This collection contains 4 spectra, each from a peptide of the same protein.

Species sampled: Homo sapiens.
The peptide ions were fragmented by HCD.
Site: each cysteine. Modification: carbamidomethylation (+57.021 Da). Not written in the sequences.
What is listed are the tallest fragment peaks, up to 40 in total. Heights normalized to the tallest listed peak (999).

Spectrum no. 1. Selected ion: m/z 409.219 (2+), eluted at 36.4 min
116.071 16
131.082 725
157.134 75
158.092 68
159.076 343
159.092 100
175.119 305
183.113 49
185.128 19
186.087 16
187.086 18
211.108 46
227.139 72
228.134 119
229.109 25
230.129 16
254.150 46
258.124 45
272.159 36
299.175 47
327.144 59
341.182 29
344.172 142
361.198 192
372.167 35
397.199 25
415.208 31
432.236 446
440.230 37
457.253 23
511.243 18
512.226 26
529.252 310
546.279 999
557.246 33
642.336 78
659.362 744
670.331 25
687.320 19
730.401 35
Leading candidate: SALNAWR
Estimated confidence: 99%
Marked peaks:
116.071 16 none
131.082 725 a2
157.134 75 internal AL-CO
158.092 68 y1-NH3
159.076 343 b2
159.092 100 immonium W
175.119 305 y1
183.113 49 none
185.128 19 internal AL
186.087 16 internal NA
187.086 18 none
211.108 46 none
227.139 72 none
228.134 119 internal LN
229.109 25 none
230.129 16 internal AW-CO
254.150 46 b3-H2O
258.124 45 internal AW
272.159 36 b3
299.175 47 none
327.144 59 none
341.182 29 none
344.172 142 y2-NH3
361.198 192 y2
372.167 35 internal NAW
397.199 25 none
415.208 31 y3-NH3
432.236 446 y3
440.230 37 none
457.253 23 none
511.243 18 none
512.226 26 none
529.252 310 y4-NH3
546.279 999 y4
557.246 33 none
642.336 78 y5-NH3
659.362 744 y5
670.331 25 none
687.320 19 none
730.401 35 y6

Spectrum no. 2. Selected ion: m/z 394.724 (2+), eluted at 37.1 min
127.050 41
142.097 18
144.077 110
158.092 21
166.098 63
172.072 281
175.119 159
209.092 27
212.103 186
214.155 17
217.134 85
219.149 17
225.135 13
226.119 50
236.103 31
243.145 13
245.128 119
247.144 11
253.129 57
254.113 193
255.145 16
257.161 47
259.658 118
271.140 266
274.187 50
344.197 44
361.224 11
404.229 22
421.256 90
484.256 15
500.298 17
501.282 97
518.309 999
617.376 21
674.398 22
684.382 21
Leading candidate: NGVPFVR
Estimated confidence: 99%
Marked peaks:
127.050 41 none
142.097 18 none
144.077 110 a2
158.092 21 y1-NH3
166.098 63 none
172.072 281 b2
175.119 159 y1
209.092 27 none
212.103 186 none
214.155 17 none
217.134 85 internal PF-CO
219.149 17 internal FV-CO
225.135 13 none
226.119 50 none
236.103 31 none
243.145 13 a3
245.128 119 internal PF
247.144 11 internal FV
253.129 57 b3-H2O
254.113 193 b3-NH3
255.145 16 none
257.161 47 y2-NH3
259.658 118 y4^2
271.140 266 b3
274.187 50 y2
344.197 44 internal VPF
361.224 11 none
404.229 22 y3-NH3
421.256 90 y3
484.256 15 none
500.298 17 y4-H2O
501.282 97 y4-NH3
518.309 999 y4
617.376 21 y5
674.398 22 y6
684.382 21 none

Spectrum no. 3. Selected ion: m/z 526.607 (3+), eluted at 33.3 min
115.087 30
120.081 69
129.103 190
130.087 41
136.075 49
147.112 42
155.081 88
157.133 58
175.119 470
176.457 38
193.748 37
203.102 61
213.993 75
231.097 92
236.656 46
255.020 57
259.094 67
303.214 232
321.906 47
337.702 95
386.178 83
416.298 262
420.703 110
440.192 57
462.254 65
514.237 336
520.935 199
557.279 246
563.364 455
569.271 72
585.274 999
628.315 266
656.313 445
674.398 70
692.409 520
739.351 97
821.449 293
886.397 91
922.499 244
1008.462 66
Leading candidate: RDNAGAATEEFIKR
Estimated confidence: 99%
Marked peaks:
115.087 30 none
120.081 69 immonium F
129.103 190 none
130.087 41 none
136.075 49 none
147.112 42 none
155.081 88 none
157.133 58 none
175.119 470 y1
176.457 38 none
193.748 37 none
203.102 61 internal TE-CO
213.993 75 none
231.097 92 internal TE
236.656 46 none
255.020 57 none
259.094 67 internal EE
303.214 232 y2
321.906 47 none
337.702 95 y5-H2O^2
386.178 83 b3
416.298 262 y3
420.703 110 none
440.192 57 b4-NH3
462.254 65 none
514.237 336 b5
520.935 199 p-NH3^3
557.279 246 a6
563.364 455 y4
569.271 72 none
585.274 999 b6
628.315 266 a7
656.313 445 b7
674.398 70 y5-H2O
692.409 520 y5
739.351 97 b8-H2O
821.449 293 y6
886.397 91 b9
922.499 244 y7
1008.462 66 none

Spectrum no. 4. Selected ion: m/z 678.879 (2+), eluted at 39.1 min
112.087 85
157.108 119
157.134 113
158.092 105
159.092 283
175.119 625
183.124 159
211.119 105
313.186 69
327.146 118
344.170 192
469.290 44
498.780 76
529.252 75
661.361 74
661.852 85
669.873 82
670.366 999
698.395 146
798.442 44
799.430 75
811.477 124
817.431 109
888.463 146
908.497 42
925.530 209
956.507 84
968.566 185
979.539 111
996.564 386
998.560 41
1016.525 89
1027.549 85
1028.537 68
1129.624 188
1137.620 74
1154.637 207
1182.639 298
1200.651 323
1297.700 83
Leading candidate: RALQASALNAWR
Estimated confidence: 99%
Marked peaks:
112.087 85 immonium R-NH3
157.108 119 y1-H2O
157.134 113 none
158.092 105 y1-NH3
159.092 283 immonium W
175.119 625 y1
183.124 159 none
211.119 105 b2-NH3
313.186 69 internal ALQ
327.146 118 none
344.170 192 y2-NH3
469.290 44 b4
498.780 76 b10^2
529.252 75 y4-NH3
661.361 74 none
661.852 85 none
669.873 82 p-H2O^2
670.366 999 p-NH3^2
698.395 146 b7
798.442 44 none
799.430 75 y7-H2O
811.477 124 b8
817.431 109 y7
888.463 146 y8
908.497 42 b9-NH3
925.530 209 b9
956.507 84 none
968.566 185 a10
979.539 111 b10-NH3
996.564 386 b10
998.560 41 none
1016.525 89 y9
1027.549 85 none
1028.537 68 none
1129.624 188 y10
1137.620 74 none
1154.637 207 a11
1182.639 298 b11
1200.651 323 y11
1297.700 83 none

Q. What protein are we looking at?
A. Fructose-bisphosphate aldolase C (ALDOC, P09972).

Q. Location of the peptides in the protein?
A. NGVPFVR (90-96), RALQASALNAWR (304-315), SALNAWR (309-315), RDNAGAATEEFIKR (318-331).

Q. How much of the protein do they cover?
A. The protein has 364 residues and they cover 33 of them (9%).